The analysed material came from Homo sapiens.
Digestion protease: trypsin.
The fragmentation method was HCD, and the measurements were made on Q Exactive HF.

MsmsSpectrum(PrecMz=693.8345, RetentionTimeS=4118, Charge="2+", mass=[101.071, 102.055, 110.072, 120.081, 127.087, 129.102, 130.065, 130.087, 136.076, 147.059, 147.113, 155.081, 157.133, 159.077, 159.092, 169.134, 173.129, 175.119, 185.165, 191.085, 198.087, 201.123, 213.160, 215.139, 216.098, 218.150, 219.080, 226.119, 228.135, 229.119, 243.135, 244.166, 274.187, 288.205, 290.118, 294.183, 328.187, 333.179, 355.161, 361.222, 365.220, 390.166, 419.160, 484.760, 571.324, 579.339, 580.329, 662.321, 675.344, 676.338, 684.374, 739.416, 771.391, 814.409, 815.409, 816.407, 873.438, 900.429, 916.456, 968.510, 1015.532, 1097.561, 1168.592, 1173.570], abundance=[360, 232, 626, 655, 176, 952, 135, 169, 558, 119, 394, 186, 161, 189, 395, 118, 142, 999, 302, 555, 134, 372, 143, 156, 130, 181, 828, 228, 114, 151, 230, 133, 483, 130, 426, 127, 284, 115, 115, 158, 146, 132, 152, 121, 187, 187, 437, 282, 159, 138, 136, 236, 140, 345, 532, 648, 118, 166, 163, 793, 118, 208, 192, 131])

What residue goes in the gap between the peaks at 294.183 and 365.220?
The separation is 71.037, consistent with alanine (A) at residue mass 71.037.

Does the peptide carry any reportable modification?
Yes; oxidation on M1.

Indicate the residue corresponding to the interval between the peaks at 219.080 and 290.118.
A difference of 71.038 is observed; it matches alanine (A), residue mass 71.037.

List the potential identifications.
M[Oxidation]AAEPYETIAFK, probability 0.99

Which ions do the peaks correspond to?
102.055	immonium E
120.081	immonium F
129.102	y1-H2O
130.087	y1-NH3
136.076	immonium Y
147.113	y1
155.081	b2-CH4SO
191.085	a2
219.080	b2
226.119	b3-CH4SO
290.118	b3
294.183	y2
355.161	b4-CH4SO
365.220	y3
390.166	EPY internal
419.160	b4
484.760	y8 2+
968.510	y8
1097.561	y9
1168.592	y10

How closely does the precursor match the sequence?
Theory gives m/z 693.8341; the error is then +0.5 ppm.